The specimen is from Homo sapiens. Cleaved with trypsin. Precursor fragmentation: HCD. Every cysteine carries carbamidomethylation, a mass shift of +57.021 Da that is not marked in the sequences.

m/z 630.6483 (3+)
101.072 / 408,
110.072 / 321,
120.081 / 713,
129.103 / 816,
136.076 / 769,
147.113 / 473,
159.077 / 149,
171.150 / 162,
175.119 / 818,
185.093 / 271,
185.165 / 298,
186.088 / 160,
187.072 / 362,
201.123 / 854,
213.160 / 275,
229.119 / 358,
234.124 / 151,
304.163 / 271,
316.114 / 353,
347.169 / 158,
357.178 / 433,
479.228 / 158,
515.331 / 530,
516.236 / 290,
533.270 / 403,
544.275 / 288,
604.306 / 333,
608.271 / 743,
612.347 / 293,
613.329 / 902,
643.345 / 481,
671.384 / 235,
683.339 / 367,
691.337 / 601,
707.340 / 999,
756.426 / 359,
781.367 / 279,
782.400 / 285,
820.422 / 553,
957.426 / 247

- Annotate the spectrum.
  101.072 imm Q, 129.103 y1-H2O, 147.113 y1, 159.077 a2, 187.072 b2, 316.114 b3, 357.178 int ELN, 479.228 y4, 544.275 y5-CH4SO, 608.271 y5, 643.345 y6-CH4SO, 707.340 y6, 756.426 y7-CH4SO, 820.422 y7, 957.426 b9

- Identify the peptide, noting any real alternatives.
  ADELNQTGQILVEQM[+15.9949]GK [near certain]

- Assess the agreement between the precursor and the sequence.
  Calculation gives m/z 630.6473, hence an error of +1.6 ppm.

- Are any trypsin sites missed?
  Zero.

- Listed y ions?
  y1, y4, y5, y6 and y7.